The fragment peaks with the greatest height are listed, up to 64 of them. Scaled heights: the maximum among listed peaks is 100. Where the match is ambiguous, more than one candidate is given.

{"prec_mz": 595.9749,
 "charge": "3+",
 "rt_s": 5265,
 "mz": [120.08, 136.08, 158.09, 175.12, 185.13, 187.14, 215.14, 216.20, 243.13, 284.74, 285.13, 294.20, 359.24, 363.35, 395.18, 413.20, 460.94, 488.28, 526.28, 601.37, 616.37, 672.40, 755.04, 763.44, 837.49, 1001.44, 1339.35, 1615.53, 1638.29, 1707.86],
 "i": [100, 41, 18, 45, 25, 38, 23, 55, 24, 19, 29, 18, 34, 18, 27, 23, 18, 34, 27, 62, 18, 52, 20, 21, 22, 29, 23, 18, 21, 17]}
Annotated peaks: 120.08: imm(F) | 601.37: y5+ | 672.40: y6+ | 175.12: y1+ | 359.24: y3+ | 488.28: y4+ | 1001.44: b9+ | 285.13: b2+ | 526.28: b4+ | 395.18: b3-H2O+ | 185.13: internal IA | 243.13: internal LE | 413.20: b3+ | 215.14: internal LE-CO | 158.09: y1-NH3+
Rank 1: HFQIASSDDLALEIAR [confident]
Modified residues: none
Formula: C78H124N22O26
Error: -1.6 ppm
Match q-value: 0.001
Protein: Nephrocystin 3-like N-terminal domain-containing protein (KXV57_000471, A0A9P8N8D5)
Residues: 848-863

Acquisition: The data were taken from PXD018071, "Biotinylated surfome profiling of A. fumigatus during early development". The sample analysed here came from Aspergillus fumigatus CEA10. The sample: strain: CEA10; extract: SDS buffer extract. Proteolysis was carried out with trypsin. Mass spectrometer used: Q Exactive HF.